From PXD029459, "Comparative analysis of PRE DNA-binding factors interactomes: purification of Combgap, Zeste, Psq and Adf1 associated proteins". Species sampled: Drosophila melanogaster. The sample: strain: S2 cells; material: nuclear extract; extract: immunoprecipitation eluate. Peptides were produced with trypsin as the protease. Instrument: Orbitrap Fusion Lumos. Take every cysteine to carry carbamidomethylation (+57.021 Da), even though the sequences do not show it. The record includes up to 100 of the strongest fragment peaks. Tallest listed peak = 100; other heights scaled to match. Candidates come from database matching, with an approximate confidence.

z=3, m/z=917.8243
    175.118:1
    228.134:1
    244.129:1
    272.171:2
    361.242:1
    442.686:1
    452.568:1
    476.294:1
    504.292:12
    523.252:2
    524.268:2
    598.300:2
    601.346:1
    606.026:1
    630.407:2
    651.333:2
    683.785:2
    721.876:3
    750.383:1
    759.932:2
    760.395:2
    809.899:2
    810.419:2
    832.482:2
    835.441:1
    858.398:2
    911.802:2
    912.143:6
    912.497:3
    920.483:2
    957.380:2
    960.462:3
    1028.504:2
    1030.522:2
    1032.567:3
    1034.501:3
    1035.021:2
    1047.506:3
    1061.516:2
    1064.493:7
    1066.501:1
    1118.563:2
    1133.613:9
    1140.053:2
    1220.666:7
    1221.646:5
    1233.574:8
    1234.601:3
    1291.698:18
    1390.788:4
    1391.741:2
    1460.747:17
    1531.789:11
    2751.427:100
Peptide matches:
* RYALPPGYEADKVASTLSSDGVLTIK (confidence 0.90)
Molecular formula: C123H199N31O40 | Calculated mass: 2750.4491 Da | Precursor mass error: +0.7 ppm | Share of listed intensity explained: 76% | Bond coverage: 12 of 25 | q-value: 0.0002 | From protein: Heat shock protein 23 (Hsp23, P02516) | Protein's organism: Drosophila melanogaster | Neutral mass: 2750.451 Da
Annotation:
- 361.242: y3
- 630.407: y6
- 832.482: y8
- 1133.613: y11
- 1220.666: y12
- 1291.698: y13
- 1390.788: y14
- 759.932: y15(2+)
- 504.292: b4
- 601.346: b5
- 1047.506: b9
- 524.268: b9(2+)
- 1118.563: b10
- 1233.574: b11
- 1460.747: b13
- 1531.789: b14
- 809.899: b15(2+)
- 1061.516: b20(2+)
- 721.876: b13-18(2+)
- 476.294: a4
- 911.802: precursor-18(3+)
- 912.143: precursor-17(3+)
- 2751.427: precursor